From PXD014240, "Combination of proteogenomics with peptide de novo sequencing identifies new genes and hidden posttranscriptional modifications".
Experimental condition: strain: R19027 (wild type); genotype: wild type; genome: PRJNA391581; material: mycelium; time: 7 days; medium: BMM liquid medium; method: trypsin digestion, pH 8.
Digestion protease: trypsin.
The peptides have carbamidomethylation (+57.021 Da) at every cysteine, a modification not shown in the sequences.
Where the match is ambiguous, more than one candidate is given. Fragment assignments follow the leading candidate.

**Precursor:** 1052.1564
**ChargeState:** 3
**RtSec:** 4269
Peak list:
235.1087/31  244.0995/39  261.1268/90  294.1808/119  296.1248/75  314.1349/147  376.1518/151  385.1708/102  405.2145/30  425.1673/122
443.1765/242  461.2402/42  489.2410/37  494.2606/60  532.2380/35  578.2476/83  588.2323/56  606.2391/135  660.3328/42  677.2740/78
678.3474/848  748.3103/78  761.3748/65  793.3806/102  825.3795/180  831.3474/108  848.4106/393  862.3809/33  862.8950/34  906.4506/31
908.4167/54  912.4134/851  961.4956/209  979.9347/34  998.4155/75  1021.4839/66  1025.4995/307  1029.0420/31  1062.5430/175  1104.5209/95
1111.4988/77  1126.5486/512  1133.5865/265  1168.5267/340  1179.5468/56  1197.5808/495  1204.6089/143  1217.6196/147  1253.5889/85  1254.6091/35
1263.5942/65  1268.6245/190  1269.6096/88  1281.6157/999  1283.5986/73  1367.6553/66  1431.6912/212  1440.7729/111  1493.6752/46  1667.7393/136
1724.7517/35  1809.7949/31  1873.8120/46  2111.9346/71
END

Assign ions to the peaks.
235.11  internal-YA
261.13  b2
294.18  y2
296.12  internal-PDT-18
314.13  internal-PDT
376.15  b3
385.17  internal-PSAE
405.21  y3-18
443.18  internal-PDTE
461.24  a4
489.24  b4
494.26  y4
532.24  internal-PSAEF
606.24  internal-PDTEY
660.33  y6-18
677.27  internal-PDTEYA
678.35  y6
825.38  y7
848.41  y8-64
862.38  b15^2
912.41  y8
961.50  y9-64
998.42  b8
1025.50  y9
1062.54  y10-64
1111.50  b9
1126.55  y10
1133.59  y11-64
1168.53  b10
1197.58  y11
1217.62  b11-64
1263.59  b11-18
1268.62  y12
1281.62  b11
1431.69  y13
1493.68  b13
2111.93  b19-18

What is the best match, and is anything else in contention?
LM[Oxidation]DIDQEHLGIPDTEYAATISM[Oxidation]PSAEFK (prob. 99%)

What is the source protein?
DNA sliding clamp PCNA (SMACR_04881, A0A8S8ZZH9), residues 118 to 145.

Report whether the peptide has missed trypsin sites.
No missed cleavages.

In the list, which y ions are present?
y2, y4, y6, y7, y8, y9, y10, y11, y12 and y13.